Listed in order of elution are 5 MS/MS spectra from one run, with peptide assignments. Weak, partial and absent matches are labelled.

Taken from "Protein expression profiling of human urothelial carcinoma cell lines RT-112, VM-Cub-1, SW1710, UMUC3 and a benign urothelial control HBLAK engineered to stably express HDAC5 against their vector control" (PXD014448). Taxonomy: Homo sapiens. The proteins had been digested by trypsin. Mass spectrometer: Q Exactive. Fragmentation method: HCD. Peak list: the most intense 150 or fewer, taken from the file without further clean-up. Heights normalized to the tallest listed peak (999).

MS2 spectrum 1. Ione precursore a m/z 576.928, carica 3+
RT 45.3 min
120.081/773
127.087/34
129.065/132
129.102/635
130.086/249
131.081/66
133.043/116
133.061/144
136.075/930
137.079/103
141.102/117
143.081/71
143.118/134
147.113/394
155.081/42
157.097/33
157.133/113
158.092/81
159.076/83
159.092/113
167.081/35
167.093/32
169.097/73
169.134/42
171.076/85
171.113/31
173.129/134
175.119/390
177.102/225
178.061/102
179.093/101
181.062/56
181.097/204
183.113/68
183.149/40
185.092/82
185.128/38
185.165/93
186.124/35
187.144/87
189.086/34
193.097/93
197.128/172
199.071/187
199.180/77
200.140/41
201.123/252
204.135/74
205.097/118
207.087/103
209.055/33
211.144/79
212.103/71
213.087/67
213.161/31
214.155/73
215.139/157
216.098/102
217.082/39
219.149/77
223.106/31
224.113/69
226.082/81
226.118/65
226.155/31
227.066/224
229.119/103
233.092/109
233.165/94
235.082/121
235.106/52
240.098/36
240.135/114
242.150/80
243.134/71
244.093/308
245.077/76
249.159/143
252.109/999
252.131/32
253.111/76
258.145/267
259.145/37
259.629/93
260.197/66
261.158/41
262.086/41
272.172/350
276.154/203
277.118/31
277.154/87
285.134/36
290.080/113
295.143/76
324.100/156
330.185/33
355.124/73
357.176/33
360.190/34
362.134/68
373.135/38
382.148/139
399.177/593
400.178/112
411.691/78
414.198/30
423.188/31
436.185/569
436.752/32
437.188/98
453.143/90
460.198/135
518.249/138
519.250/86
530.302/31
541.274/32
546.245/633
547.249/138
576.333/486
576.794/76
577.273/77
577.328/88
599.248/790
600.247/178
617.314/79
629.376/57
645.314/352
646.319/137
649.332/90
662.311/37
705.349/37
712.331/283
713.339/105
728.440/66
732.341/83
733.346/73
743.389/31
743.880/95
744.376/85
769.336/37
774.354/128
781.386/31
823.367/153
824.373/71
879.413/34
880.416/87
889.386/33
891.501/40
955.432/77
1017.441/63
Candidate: [+57.0215]-GHFFVEDQIYC[+57.0215]EK
ID confidence: 0.70
Annotation: 252.109 -> b2, 136.075 -> imm(Y), 599.248 -> y4, 120.081 -> imm(F), 129.102 -> y1-H2O, 546.245 -> b4, 399.177 -> b3, 436.185 -> y3, 147.113 -> y1, 645.314 -> b5, 244.093 -> int DQ, 712.331 -> y5, 258.145 -> y2-H2O, 201.123 -> int VE-CO, 130.086 -> y1-NH3, 227.066 -> int ED-H2O, 276.154 -> y2, 600.247 -> y4 isotope, 324.100 -> int YC[+57.0215], 823.367 -> y6-NH3, 249.159 -> int IY-CO, 518.249 -> a4, 547.249 -> b4 isotope, 646.319 -> b5 isotope, 774.354 -> b6, 133.043 -> imm(C(cam)), 290.080 -> int C[+57.0215]E, 400.178 -> b3 isotope, 713.339 -> y5 isotope, 229.119 -> int VE, 137.079 -> imm(Y) isotope, 216.098 -> int DQ-CO, 437.188 -> int IYC[+57.0215], 453.143 -> int YC[+57.0215]E, 277.154 -> int IY, 519.250 -> a4 isotope, 242.150 -> int QI, 617.314 -> a5, 411.691 -> y6-H2O 2+, 295.143 -> int FF, 245.077 -> int ED, 253.111 -> b2 isotope, 214.155 -> int QI-CO, 355.124 -> int EDQ-H2O, 824.373 -> y6-NH3 isotope, 224.113 -> a2, 1017.441 -> b8, 262.086 -> int C[+57.0215]E-CO, 217.082 -> int ED-CO, 373.135 -> int EDQ, 259.145 -> y2-H2O isotope, 285.134 -> int HF, 357.176 -> int DQI, 889.386 -> b7

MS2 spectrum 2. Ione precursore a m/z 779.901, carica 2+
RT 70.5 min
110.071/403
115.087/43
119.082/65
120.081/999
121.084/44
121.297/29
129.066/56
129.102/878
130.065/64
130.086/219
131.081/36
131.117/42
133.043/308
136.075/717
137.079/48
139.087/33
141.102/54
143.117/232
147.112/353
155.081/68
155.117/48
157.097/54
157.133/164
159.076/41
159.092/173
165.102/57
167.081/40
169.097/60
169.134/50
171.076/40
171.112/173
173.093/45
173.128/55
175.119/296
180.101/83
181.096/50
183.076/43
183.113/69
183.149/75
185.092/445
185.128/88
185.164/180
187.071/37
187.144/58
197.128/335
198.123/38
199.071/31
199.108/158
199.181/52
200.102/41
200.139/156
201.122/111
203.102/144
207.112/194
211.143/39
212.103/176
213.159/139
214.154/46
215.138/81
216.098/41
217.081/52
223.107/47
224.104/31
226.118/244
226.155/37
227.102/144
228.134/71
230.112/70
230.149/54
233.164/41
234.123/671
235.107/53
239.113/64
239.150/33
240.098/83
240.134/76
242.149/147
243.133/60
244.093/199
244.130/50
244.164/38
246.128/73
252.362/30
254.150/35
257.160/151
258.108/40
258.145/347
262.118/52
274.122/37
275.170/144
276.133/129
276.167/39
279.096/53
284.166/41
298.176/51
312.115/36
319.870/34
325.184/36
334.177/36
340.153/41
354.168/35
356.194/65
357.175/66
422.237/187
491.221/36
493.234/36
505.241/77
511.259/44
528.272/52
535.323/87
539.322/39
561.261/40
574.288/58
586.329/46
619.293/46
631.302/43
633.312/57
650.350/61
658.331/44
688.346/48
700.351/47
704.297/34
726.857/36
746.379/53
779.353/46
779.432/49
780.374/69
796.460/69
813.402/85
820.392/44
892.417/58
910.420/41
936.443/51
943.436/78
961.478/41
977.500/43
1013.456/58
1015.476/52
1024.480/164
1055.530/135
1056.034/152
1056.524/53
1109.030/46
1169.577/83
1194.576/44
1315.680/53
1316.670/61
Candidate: [+57.0215]-GFKDQIYDIFQK
ID confidence: 0.65
Annotation: 120.081 -> imm(F), 129.102 -> y1-H2O, 136.075 -> imm(Y), 234.123 -> a2, 147.112 -> y1, 258.145 -> y2-NH3, 130.086 -> y1-NH3, 422.237 -> y3, 1024.480 -> b8, 257.160 -> y2-H2O, 275.170 -> y2, 535.323 -> y4, 813.402 -> y6, 1169.577 -> y9, 505.241 -> b4, 357.175 -> int DQI, 650.350 -> y5, 892.417 -> b7-NH3, 633.312 -> y5-NH3, 746.379 -> b6, 262.118 -> b2, 137.079 -> imm(Y) isotope, 121.084 -> imm(F) isotope

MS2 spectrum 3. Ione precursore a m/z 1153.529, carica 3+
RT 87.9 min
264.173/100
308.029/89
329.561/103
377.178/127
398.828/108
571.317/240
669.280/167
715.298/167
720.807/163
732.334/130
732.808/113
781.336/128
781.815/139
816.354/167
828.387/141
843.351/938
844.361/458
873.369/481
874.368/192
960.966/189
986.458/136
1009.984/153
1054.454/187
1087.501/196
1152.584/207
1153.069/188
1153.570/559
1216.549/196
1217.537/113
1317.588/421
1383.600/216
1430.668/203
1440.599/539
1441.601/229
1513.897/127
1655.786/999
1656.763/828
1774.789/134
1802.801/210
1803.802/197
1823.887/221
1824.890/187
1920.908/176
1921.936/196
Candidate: DGRGEAEQPGGSGGQGPPPAPQLTETLGFYESDR via the M+1 peak
ID confidence: 0.85
Annotation: 1655.786 -> y14, 843.351 -> b8, 1440.599 -> b16, 873.369 -> y7, 844.361 -> b8 isotope, 1317.588 -> y11, 1441.601 -> b16 isotope, 1823.887 -> y16, 1383.600 -> b15, 1802.801 -> b20, 1430.668 -> y12, 1803.802 -> b20 isotope, 1216.549 -> y10, 1087.501 -> y9, 874.368 -> y7 isotope, 960.966 -> y17 2+, 1824.890 -> y16 isotope, 1054.454 -> b11, 1920.908 -> y17, 715.298 -> b7, 669.280 -> y5, 816.354 -> y6, 720.807 -> b16 2+, 828.387 -> y14 2+, 986.458 -> y8, 377.178 -> y3

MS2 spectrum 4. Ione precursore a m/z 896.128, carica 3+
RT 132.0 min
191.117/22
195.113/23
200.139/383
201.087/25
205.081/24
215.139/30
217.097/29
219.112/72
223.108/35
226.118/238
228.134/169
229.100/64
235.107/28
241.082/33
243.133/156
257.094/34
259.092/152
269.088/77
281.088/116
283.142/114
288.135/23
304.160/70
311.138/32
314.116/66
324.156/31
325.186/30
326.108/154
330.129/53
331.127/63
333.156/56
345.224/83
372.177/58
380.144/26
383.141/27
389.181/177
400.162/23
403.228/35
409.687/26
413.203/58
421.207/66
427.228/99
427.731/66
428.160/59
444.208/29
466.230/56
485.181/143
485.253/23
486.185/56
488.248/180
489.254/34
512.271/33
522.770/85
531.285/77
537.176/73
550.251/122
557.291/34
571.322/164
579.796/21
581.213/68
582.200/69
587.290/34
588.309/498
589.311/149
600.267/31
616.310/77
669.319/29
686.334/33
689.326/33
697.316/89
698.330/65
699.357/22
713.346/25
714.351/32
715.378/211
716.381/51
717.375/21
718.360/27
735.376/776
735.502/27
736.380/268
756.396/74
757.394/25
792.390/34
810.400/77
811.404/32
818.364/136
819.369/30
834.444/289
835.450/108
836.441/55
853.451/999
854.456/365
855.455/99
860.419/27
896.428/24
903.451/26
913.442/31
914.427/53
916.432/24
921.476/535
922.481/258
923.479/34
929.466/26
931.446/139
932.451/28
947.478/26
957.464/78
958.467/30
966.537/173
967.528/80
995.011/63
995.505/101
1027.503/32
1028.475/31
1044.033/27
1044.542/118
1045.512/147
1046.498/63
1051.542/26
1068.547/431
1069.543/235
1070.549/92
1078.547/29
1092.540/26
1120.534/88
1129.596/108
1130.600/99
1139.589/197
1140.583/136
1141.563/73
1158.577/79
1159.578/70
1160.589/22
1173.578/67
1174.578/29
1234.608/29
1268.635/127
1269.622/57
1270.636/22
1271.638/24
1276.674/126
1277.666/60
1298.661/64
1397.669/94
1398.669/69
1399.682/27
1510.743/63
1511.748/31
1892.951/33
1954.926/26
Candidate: TSWINLKQSIADRQNALE[+57.0215]AEWR
ID confidence: 0.15
Lower-ranked matches: TSWINLKQSIADRQNALEAE[+57.0215]WR, probability 0.15
The site of the modification is ambiguous.
Annotation, assuming the first: 715.378 -> b6, 488.248 -> b4, 1045.512 -> y8, 931.446 -> y7, 1173.578 -> y9, 466.230 -> y7 2+, 914.427 -> y7-NH3, 716.381 -> b6 isotope, 489.254 -> b4 isotope, 587.290 -> y9 2+, 1027.503 -> y8-H2O, 913.442 -> y7-H2O, 1028.475 -> y8-NH3, 1174.578 -> y9 isotope, 932.451 -> y7 isotope, 860.419 -> y6

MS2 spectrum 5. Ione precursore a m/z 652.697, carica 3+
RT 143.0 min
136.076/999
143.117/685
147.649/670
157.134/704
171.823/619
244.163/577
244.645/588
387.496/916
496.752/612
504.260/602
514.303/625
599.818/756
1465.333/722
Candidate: unknown